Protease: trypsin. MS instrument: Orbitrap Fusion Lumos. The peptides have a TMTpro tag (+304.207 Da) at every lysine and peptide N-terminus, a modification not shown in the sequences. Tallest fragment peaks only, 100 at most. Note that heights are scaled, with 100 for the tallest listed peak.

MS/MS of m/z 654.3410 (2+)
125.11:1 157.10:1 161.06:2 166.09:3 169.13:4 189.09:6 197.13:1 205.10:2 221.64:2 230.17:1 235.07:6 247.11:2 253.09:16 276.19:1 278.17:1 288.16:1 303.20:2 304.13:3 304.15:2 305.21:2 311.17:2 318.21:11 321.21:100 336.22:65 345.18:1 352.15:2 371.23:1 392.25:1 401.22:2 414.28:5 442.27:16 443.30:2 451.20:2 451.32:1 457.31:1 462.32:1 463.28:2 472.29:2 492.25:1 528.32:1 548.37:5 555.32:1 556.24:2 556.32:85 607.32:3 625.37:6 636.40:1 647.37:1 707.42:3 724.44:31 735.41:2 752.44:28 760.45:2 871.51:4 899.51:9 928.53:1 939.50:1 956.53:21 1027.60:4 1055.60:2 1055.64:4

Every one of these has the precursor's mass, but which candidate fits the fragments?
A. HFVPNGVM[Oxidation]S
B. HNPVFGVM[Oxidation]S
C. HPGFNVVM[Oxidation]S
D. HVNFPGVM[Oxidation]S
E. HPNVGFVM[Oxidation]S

(B)

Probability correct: 99%
Peak labels: internal GV at 157.10, internal PV-CO at 169.13, y2-CH4SO at 189.09, internal PV at 197.13, internal FG at 205.10, y2-H2O at 235.07, internal VM[Oxidation] at 247.11, y2 at 253.09, y3-CH4SO at 288.16, internal GVM[Oxidation] at 304.13, whole tag at 305.21, internal NPV at 311.17, y4-CH4SO at 345.18, y3 at 352.15, internal PVFG at 401.22, a1 at 414.28, b1 at 442.27, internal FGVM[Oxidation] at 451.20, y5-CH4SO at 492.25, a2 at 528.32, y5 at 556.24, b2 at 556.32, a3 at 625.37, a4 at 724.44, b4-NH3 at 735.41, b4 at 752.44, a5 at 871.51, b5 at 899.51, a6 at 928.53, b6-NH3 at 939.50, b6 at 956.53, a7 at 1027.60, b7 at 1055.60